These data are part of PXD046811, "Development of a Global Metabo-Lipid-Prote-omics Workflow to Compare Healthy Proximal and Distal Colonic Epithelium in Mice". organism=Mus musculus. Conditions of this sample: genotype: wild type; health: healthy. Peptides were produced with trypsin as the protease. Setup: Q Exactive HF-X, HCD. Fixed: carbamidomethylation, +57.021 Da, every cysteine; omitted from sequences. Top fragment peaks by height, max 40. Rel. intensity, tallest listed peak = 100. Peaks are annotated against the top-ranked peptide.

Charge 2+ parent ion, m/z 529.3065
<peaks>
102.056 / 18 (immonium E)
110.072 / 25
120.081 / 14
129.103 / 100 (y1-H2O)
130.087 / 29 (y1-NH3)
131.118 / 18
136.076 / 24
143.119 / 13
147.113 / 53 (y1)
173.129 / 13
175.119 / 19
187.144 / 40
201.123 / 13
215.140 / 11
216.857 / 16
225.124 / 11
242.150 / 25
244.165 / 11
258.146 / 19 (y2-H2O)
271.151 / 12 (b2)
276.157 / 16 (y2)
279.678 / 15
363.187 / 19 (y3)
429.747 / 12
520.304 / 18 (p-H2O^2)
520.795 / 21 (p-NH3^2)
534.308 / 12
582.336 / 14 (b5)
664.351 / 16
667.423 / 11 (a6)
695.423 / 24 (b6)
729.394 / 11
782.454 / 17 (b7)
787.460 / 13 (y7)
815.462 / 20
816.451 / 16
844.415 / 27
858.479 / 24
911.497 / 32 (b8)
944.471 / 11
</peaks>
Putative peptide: NRPLTLSEK
Match probability: 99%
Mods: none; Monoisotopic mass: 1056.5928 Da; Error: +5.4 ppm; Explained intensity: 50%; Protein's organism: Mus musculus; Specificity: one end was not made by the enzyme; Order not fixed by the main ion series: N1-R2, P3-T5